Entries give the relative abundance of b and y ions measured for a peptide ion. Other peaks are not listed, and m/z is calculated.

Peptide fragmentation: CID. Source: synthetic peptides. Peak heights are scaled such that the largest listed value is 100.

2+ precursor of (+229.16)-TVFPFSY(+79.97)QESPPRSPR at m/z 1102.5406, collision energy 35
	(430.286,3) b2
	(577.355,4) b3
	(692.306,2) y11 2+
	(709.410,6) y6
	(796.442,5) y7
	(821.476,2) b5
	(887.901,2) y14 2+
	(908.508,1) b6
	(937.435,1) y15 2+
	(966.958,1) b14 2+
	(1015.485,2) b15 2+
	(1053.544,100) y9
	(1408.639,3) b9
	(1495.671,2) b10
	(1530.674,2) y12
	(1627.726,5) y13
	(1774.795,3) y14
	(1845.877,2) b13

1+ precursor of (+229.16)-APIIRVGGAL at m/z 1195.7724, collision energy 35
	(398.260,10) b2
	(511.344,54) b3
	(572.352,13) y6
	(624.428,71) b4
	(685.436,19) y7
	(780.529,87) b5
	(798.520,10) y8
	(879.598,42) b6
	(895.572,81) y9
	(936.619,14) b7
	(993.641,29) b8
	(1064.678,100) b9

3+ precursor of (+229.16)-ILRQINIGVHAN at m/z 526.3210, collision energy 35
	(204.098,4) y2
	(305.669,1) y6 2+
	(306.723,3) b3 2+
	(341.157,4) y3
	(484.316,5) b6 2+
	(497.247,3) y5
	(540.858,3) b7 2+
	(569.369,18) b8 2+
	(610.331,3) y6
	(618.903,100) b9 2+
	(687.433,58) b10 2+
	(722.951,5) b11 2+
	(724.374,3) y7
	(1236.799,3) b9

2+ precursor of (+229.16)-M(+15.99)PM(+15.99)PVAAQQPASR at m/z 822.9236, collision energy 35
	(377.206,68) b1
	(414.720,1) y8 2+
	(430.241,14) y4
	(558.299,10) y5
	(621.294,9) b3
	(634.824,15) y12 2+
	(686.358,4) y6
	(757.395,7) y7
	(828.432,7) y8
	(888.452,6) b6
	(927.501,1) y9
	(959.489,3) b7
	(1024.553,37) y10
	(1087.548,7) b8
	(1171.589,1) y11
	(1215.606,14) b9
	(1268.642,100) y12
	(1383.696,2) b11
	(1470.728,2) b12

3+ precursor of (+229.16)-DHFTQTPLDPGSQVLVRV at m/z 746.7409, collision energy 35
	(274.187,7) y2
	(315.166,2) b3 2+
	(345.197,13) b1
	(357.237,5) y6 2+
	(365.690,4) b4 2+
	(373.256,4) y3
	(429.264,1) y8 2+
	(429.719,11) b5 2+
	(477.790,17) y9 2+
	(480.243,23) b6 2+
	(482.256,8) b2
	(486.340,11) y4
	(528.769,6) b7 2+
	(535.304,5) y10 2+
	(585.408,21) y5
	(591.846,2) y11 2+
	(629.324,13) b3
	(640.372,53) y12 2+
	(642.825,84) b9 2+
	(690.896,15) y13 2+
	(713.467,13) y6
	(719.862,8) b11 2+
	(730.372,8) b4
	(763.378,2) b12 2+
	(800.499,6) y7
	(805.449,2) y15 2+
	(827.407,6) b13 2+
	(857.520,9) y8
	(858.431,15) b5
	(876.941,10) b14 2+
	(878.983,2) y16 2+
	(933.483,16) b15 2+
	(947.513,3) y17 2+
	(954.573,100) y9
	(959.478,35) b6
	(983.018,32) b16 2+
	(1061.068,2) b17 2+
	(1069.600,18) y10
	(1169.615,3) b8
	(1182.684,4) y11
	(1279.737,24) y12
	(1284.642,15) b9
	(1380.785,2) y13
	(1381.695,2) b10

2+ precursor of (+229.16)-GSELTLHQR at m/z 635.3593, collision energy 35
	(287.192,15) b1
	(303.178,15) y2
	(374.224,20) b2
	(384.230,7) y6 2+
	(440.236,25) y3
	(448.751,2) y7 2+
	(484.274,58) b7 2+
	(492.267,33) y8 2+
	(503.266,78) b3
	(548.303,62) b8 2+
	(553.320,20) y4
	(616.350,45) b4
	(654.368,40) y5
	(717.398,60) b5
	(767.452,78) y6
	(830.482,100) b6
	(896.495,20) y7
	(967.541,65) b7
	(983.527,22) y8
	(1095.600,75) b8

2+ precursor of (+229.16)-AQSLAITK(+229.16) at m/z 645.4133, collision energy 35
	(301.207,33) b1
	(331.226,6) y4 2+
	(376.276,88) y1
	(387.768,4) y5 2+
	(429.266,45) b2
	(431.284,1) y6 2+
	(477.323,100) y2
	(495.313,75) y7 2+
	(516.298,53) b3
	(590.407,52) y3
	(629.382,77) b4
	(661.445,76) y4
	(700.419,66) b5
	(774.529,30) y5
	(813.503,61) b6
	(861.561,55) y6
	(914.551,47) b7
	(989.619,61) y7

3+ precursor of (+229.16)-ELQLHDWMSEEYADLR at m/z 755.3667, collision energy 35
	(288.203,29) y2
	(359.213,3) b1
	(403.230,3) y3
	(425.753,8) b5 2+
	(472.297,4) b2
	(474.267,6) y4
	(483.266,47) b6 2+
	(557.248,1) y9 2+
	(576.306,40) b7 2+
	(600.355,20) b3
	(637.330,11) y5
	(641.826,30) b8 2+
	(650.287,2) y10 2+
	(685.342,12) b9 2+
	(707.801,2) y11 2+
	(713.440,31) b4
	(766.373,11) y6
	(776.330,5) y12 2+
	(814.385,28) b11 2+
	(832.872,4) y13 2+
	(850.498,8) b5
	(895.416,16) y7
	(896.902,15) y14 2+
	(931.435,10) b13 2+
	(953.444,2) y15 2+
	(965.525,9) b6
	(982.448,39) y8
	(988.949,100) b14 2+
	(1045.491,6) b15 2+
	(1113.488,19) y9
	(1151.605,3) b7
	(1282.645,3) b8
	(1299.567,12) y10
	(1414.594,9) y11

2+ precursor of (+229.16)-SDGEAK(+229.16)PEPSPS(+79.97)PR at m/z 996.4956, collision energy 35
	(317.202,2) b1
	(432.229,25) b2
	(439.170,3) y3
	(489.251,1) b3
	(536.223,9) y4
	(618.293,12) b4
	(623.255,11) y5
	(652.334,1) y9 2+
	(687.853,1) y10 2+
	(689.330,4) b5
	(720.308,19) y6
	(780.885,28) y12 2+
	(838.398,3) y13 2+
	(849.350,4) y7
	(860.913,7) b12 2+
	(909.440,1) b13 2+
	(946.403,100) y8
	(1046.588,48) b6
	(1272.684,54) b8
	(1303.661,3) y9
	(1369.736,1) b9
	(1374.698,9) y10
	(1456.768,19) b10
	(1553.821,2) b11
	(1560.762,21) y12
	(1720.819,5) b12

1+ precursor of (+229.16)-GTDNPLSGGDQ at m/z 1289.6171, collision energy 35
	(503.266,33) b3
	(617.309,20) b4
	(673.315,4) y7
	(714.362,7) b5
	(787.358,2) y8
	(827.446,19) b6
	(914.478,17) b7
	(971.500,8) b8
	(1028.521,10) b9
	(1143.548,100) b10

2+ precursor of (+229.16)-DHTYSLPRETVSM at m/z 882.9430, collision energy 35
	(345.197,38) b1
	(466.747,3) y8 2+
	(473.745,7) b6 2+
	(482.256,8) b2
	(522.272,1) b7 2+
	(583.304,8) b3
	(591.795,2) y10 2+
	(600.322,8) b8 2+
	(642.319,9) y11 2+
	(664.843,4) b9 2+
	(710.848,58) y12 2+
	(715.367,17) b10 2+
	(746.367,18) b4
	(764.901,11) b11 2+
	(808.418,64) b12 2+
	(819.403,100) y7
	(833.399,29) b5
	(932.487,8) y8
	(946.483,21) b6
	(1019.519,20) y9
	(1043.536,4) b7
	(1182.582,20) y10
	(1199.637,7) b8
	(1283.630,11) y11
	(1420.689,37) y12
	(1528.796,1) b11

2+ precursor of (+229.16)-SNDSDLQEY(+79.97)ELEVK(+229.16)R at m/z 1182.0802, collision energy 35
	(431.245,3) b2
	(532.377,11) y2
	(546.272,99) b3
	(623.326,1) y7 2+
	(631.445,23) y3
	(633.304,11) b4
	(687.847,3) y8 2+
	(748.331,100) b5
	(760.488,12) y4
	(808.418,5) y10 2+
	(861.415,18) b6
	(865.932,2) y11 2+
	(873.572,28) y5
	(909.448,17) y12 2+
	(966.961,8) y13 2+
	(989.474,12) b7
	(1002.615,11) y6
	(1023.983,14) y14 2+
	(1095.024,16) b14 2+
	(1118.516,86) b8
	(1245.644,16) y7
	(1361.546,6) b9
	(1374.687,5) y8
	(1490.589,6) b10
	(1502.745,4) y9
	(1603.673,6) b11
	(1615.829,72) y10
	(1730.856,4) y11
	(1732.715,17) b12
	(1817.888,66) y12
	(1831.784,4) b13
	(1932.915,4) y13

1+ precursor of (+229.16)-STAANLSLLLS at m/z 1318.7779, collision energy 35
	(489.287,3) b3
	(560.324,4) b4
	(674.367,12) b5
	(759.461,3) y7
	(787.451,20) b6
	(874.483,22) b7
	(987.567,36) b8
	(1100.651,98) b9
	(1213.735,100) b10